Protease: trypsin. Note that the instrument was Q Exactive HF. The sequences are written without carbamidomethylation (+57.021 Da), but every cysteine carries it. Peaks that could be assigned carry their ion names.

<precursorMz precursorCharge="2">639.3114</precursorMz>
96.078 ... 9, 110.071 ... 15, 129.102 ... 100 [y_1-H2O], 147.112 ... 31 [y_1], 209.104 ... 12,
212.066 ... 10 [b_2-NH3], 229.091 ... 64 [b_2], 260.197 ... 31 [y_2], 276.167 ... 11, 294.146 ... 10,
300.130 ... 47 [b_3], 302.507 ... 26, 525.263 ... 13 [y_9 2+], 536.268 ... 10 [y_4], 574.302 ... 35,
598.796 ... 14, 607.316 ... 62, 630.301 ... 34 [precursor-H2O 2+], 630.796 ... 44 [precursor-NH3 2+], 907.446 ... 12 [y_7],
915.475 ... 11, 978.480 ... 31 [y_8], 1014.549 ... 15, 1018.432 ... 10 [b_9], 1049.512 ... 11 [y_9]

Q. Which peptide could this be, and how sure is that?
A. NNAANKEM(+15.99)ELK
Confidence: 99%

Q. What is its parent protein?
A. Uncharacterized protein (A0A7M7Q7M3), residues 64 to 74 (other genes whose proteins hold it: 3).